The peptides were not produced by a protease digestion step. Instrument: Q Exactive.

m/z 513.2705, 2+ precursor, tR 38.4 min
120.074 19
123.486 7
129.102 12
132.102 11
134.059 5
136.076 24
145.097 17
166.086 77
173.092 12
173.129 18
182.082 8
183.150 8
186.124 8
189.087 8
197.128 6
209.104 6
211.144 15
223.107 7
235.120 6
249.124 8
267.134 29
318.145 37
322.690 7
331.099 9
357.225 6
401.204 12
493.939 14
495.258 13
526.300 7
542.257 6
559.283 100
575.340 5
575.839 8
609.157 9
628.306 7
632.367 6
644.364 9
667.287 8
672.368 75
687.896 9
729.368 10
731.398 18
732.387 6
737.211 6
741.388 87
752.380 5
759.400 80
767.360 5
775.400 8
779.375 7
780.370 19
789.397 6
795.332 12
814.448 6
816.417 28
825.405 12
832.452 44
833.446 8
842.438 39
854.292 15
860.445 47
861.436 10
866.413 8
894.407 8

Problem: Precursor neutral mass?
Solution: It is 1024.526 Da, since (m/z − 1.00728) × 2 gives that value.

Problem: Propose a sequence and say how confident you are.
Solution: TVRSDLSTF 99%

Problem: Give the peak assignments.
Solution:
mz,ion
166.086,y1+ +F
267.134,y2+ +T
825.405,y7+
357.225,b3+ +TVR
559.283,b5+ +SD
672.368,b6+ +L
759.400,b7+ +S
860.445,b8+ +T
249.124,y2-H2O+
542.257,b5-NH3+
741.388,b7-H2O+
842.438,b8-H2O+
173.129,a2+
832.452,a8+
189.087,internal ST

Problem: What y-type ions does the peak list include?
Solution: y1, y2 and y7.

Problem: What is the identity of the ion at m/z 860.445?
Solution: The peak at m/z 860.445 is b8+: the first 8 residues (TVRSDLST), charge 1+.

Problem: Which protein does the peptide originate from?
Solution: Protein YIF1A (YIF1A, O95070), residues 194 to 202.